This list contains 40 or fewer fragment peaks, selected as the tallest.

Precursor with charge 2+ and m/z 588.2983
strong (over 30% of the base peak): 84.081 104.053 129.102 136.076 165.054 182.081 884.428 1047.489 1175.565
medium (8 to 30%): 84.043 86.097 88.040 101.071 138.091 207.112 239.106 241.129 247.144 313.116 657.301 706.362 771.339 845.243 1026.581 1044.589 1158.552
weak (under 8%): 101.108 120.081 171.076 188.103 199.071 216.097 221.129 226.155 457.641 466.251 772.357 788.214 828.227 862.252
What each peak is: {"y_1 +Y": 182.081, "y_5": 657.301, "y_6 +N": 771.339, "y_7 +L": 884.428, "y_8 +Y": 1047.489, "a_1": 101.108, "imm(K-NH3)": 84.081, "imm(L/I)": 86.097, "imm(M)": 104.053, "imm(Y)": 136.076}
ID: KYLNMRSTY
Match confidence: 99%
Modified residues: none
Chemical formula: C52H82N14O15S
Monoisotopic mass: 1174.5805 Da
Precursor mass error: +1.3 ppm
Backbone bonds with an ion: 5 of 8
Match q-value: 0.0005
From protein: Vesicle-trafficking protein SEC22b (SEC22B, O75396)
Location: 185-193
Taxon: Homo sapiens
Measured neutral mass: 1174.582 Da
Order taken from the database: M5-T8

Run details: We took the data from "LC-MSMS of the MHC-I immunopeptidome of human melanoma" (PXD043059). Species sampled: Homo sapiens. Recorded for this sample: extract: MHC class I immunoprecipitated peptides. The spectra come from peptides that were not subjected to protease digestion. Measurements were performed with orbitrap as the instrument.